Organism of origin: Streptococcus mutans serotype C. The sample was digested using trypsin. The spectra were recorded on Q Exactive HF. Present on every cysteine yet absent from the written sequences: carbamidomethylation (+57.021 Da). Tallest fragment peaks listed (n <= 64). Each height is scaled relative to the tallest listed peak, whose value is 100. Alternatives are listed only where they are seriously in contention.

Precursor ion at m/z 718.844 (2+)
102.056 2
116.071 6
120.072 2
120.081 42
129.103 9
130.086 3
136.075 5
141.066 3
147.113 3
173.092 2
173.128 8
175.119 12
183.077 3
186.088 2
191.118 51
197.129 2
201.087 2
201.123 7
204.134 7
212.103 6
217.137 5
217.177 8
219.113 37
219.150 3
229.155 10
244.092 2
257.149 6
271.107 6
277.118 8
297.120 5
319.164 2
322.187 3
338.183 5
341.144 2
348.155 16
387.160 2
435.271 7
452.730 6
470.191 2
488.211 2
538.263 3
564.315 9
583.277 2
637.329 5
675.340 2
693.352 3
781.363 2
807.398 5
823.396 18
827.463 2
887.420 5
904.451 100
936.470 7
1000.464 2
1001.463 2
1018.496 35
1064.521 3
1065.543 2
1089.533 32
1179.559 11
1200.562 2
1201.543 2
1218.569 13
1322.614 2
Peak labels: y1 = 175.12, y2 = 322.19, y3 = 435.27, y4 = 564.32, y5 = 693.35, y6 = 807.40, y7 = 904.45, y7 2+ = 452.73, y8 = 1018.50, y9 = 1089.53, y10 = 1218.57, b2 = 219.11, b3 = 348.16, y5-H2O = 675.34, y7-NH3 = 887.42, y8-NH3 = 1001.46, y10-H2O = 1200.56, y10-NH3 = 1201.54, a2 = 191.12, internal EA-CO = 173.09, internal EA-H2O = 183.08, internal AN = 186.09, internal EA = 201.09, internal NP = 212.10, internal NE = 244.09, internal FE = 277.12, internal PNE = 341.14, internal PNEE = 470.19, imm(E) = 102.06, imm(F) = 120.08
Peptide: AFEANPNEELFR
Chance of being right: 99%
Molecular formula: C64H93N17O21
Theoretical neutral mass: 1435.6732 Da
Matched intensity: 71%
Cleavages seen: 10 of 11
Taxon: Streptococcus mutans